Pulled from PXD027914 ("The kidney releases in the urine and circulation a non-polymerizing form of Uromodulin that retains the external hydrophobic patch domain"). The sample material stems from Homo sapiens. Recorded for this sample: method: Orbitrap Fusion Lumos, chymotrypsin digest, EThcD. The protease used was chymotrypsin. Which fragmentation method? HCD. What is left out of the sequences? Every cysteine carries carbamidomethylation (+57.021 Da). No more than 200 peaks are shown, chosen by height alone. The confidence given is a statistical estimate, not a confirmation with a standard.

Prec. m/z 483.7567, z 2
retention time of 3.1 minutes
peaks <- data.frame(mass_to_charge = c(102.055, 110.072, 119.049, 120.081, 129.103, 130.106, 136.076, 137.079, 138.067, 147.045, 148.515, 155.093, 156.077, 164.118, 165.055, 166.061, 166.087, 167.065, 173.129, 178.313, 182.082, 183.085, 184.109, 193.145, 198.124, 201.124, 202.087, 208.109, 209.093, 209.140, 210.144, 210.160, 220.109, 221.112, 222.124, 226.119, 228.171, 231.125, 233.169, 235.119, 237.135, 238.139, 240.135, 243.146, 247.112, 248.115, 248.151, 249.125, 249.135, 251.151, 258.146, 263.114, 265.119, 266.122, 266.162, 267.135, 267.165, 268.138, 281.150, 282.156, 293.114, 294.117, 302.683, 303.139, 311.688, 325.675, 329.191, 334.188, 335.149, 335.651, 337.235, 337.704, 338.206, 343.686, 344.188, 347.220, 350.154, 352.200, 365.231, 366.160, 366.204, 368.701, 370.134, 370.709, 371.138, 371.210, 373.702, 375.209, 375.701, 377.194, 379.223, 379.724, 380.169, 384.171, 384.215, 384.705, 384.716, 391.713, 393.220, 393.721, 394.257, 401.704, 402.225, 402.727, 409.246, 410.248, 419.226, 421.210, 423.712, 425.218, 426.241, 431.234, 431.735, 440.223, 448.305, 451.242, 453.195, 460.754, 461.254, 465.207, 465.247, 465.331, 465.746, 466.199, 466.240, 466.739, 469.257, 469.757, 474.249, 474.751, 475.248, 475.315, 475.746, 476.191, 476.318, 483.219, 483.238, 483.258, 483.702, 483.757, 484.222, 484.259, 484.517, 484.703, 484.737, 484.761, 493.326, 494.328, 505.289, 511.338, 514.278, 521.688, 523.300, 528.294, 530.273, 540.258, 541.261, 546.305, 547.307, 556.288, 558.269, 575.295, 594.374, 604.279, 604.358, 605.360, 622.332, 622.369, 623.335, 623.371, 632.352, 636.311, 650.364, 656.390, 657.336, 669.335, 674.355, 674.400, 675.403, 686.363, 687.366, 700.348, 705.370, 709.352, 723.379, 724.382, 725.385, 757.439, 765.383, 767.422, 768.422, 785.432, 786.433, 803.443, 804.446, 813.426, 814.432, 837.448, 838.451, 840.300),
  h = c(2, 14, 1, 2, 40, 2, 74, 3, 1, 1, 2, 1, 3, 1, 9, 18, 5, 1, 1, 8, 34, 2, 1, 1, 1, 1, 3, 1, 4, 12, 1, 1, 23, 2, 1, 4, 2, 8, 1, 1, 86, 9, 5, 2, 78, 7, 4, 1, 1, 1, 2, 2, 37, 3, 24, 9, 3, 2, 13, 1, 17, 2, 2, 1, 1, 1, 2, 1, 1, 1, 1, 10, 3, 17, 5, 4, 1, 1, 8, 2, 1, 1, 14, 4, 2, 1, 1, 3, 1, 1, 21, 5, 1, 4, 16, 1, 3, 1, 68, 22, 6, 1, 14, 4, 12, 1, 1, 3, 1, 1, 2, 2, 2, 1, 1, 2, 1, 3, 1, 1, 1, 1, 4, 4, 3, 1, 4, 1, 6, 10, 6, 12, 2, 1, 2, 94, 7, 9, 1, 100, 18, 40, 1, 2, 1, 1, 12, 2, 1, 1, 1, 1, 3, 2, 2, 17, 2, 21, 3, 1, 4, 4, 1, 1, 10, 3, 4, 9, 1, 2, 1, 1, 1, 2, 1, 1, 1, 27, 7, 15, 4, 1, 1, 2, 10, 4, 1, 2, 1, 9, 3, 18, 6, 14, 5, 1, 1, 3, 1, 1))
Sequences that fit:
#1 YEKHKVY (secure)
Elemental formula: C46H67N11O12
Theoretical neutral mass: 965.4971 Da
Mass error: +1.8 ppm
Share of listed intensity explained: 52%
Bonds covered: 6 of 6
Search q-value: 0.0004
Observed mass: 965.499 Da
Peptide ends: one end was not made by the enzyme
Peak identities: immonium E = 102.06 | immonium H = 110.07 | immonium Y = 136.08 | immonium Y 13C = 137.08 | y(1) = 182.08 | y(1) 13C = 183.09 | int. KV = 228.17 | int. EK-18 = 240.14 | int. EK = 258.15 | a(2) = 265.12 | a(2) 13C = 266.12 | int. KH = 266.16 | int. KH 13C = 267.17 | y(2) = 281.15 | y(2) 13C = 282.16 | b(2) = 293.11 | b(2) 13C = 294.12 | y(5)-17^2 = 329.19 | y(5)^2 = 337.70 | y(5)^2 13C = 338.21 | b(5)^2 = 343.69 | b(5)^2 13C = 344.19 | int. HKV = 365.23 | b(6)-18^2 = 384.22 | b(6)-17^2 = 384.71 | b(6)-18^2 13C = 384.72 | b(6)^2 = 393.22 | b(6)^2 13C = 393.72 | int. KHK = 394.26 | y(6)^2 = 402.23 | y(6)^2 13C = 402.73 | y(3) = 409.25 | y(3) 13C = 410.25 | b(3) = 421.21 | precursor-18^2 = 474.75 | precursor-18^2 13C = 475.25 | precursor-18^2 13C2 = 475.75 | precursor^2 = 483.76 | precursor^2 13C = 484.26 | int. KHKV = 493.33 | int. KHKV 13C = 494.33 | int. EKHK = 523.30 | y(4)-18 = 528.29 | a(4) = 530.27 | b(4)-18 = 540.26 | b(4)-18 13C = 541.26 | y(4) = 546.31 | y(4) 13C = 547.31 | b(4) = 558.27 | b(5)-17 = 669.34 | y(5) = 674.40 | y(5) 13C = 675.40 | b(5) = 686.36 | b(5) 13C = 687.37 | a(6) = 757.44 | b(6)-18 = 767.42 | b(6)-18 13C = 768.42 | b(6) = 785.43 | b(6) 13C = 786.43 | y(6) = 803.44 | y(6) 13C = 804.45